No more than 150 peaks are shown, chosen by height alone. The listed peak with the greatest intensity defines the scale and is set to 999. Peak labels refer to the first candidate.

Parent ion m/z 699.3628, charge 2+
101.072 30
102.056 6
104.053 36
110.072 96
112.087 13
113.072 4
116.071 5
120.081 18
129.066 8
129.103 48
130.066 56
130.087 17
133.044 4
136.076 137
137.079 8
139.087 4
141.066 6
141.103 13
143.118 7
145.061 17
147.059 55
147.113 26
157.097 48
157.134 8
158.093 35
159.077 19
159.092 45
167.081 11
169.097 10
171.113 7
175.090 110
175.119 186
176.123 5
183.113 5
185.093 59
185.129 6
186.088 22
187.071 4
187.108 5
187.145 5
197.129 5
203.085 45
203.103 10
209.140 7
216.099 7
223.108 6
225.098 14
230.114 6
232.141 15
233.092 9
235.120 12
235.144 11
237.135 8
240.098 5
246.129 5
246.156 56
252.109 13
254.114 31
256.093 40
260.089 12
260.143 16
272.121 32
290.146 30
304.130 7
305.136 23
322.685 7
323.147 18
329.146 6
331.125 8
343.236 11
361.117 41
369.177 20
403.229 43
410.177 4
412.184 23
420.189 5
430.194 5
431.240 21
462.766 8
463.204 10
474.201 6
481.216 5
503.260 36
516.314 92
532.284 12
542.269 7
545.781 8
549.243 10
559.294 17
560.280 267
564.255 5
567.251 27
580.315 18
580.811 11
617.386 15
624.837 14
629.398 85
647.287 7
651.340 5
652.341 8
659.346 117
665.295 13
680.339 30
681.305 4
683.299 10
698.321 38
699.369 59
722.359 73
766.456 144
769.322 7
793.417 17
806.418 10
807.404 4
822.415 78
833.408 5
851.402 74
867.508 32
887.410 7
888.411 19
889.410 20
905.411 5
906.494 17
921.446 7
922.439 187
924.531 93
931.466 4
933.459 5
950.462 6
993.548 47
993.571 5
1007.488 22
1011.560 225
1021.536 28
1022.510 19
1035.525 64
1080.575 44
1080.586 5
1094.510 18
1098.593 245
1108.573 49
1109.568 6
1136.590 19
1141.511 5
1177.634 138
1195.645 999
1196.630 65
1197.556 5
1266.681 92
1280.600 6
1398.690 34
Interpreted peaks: immonium M at 104.053, immonium H at 110.072, immonium R-NH3 at 112.087, internal GT-H2O at 141.066, internal AP-CO at 141.103, internal SG at 145.061, internal PS-CO at 157.097, y1-NH3 at 158.093, internal GT at 159.077, internal PS-H2O at 167.081, internal AP at 169.097, a2 at 175.090, y1 at 175.119, y1 13C at 176.123, internal PS at 185.093, b2 at 203.085, y2 at 290.146, internal PSSG at 329.146, y3 at 403.229, internal PSSGT at 430.194, y8++ at 462.766, b5 at 474.201, y4 at 516.314, internal PSSGTH at 567.251, y12-H2O++ at 624.837, y5 at 629.398, p++ at 699.369, y6 at 766.456, y7 at 867.508, y8 at 924.531, y9-H2O at 993.548, y9 at 1011.560, y10-H2O at 1080.575, a11 at 1080.586, y10 at 1098.593, b11 at 1108.573, b11 13C at 1109.568, y11-H2O at 1177.634, y11 at 1195.645, y12 at 1266.681
Top candidate: MAPSSGTHIIIDR
Estimated confidence: confident, 99%
Lower-ranked matches: none
Modifications: none | Calculated mass: 1396.7133 Da | Precursor error: -1.6 ppm | Share of listed intensity explained: 56% | Protein match: Glycerol-3-phosphate dehydrogenase (Tb11.02.5280, Q384S7) | Residues: 311-323 | Order not shown by the fragments: none

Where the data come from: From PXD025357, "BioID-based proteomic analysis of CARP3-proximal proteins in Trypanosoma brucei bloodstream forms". Biological source: Trypanosoma brucei. BioID streptavidin enrichment; short SDS-PAGE single band, reduction, alkylation, in-gel trypsin digest; nanoLC C18 108 min gradient on Q Exactive, positive mode, top-12 data-dependent HCD. Experimental condition: material: cells; time: bloodstream form. Proteins were digested with trypsin. The instrument in this experiment was Q Exactive. Where isotope peaks gave a fragment's charge, it was converted to its singly charged m/z.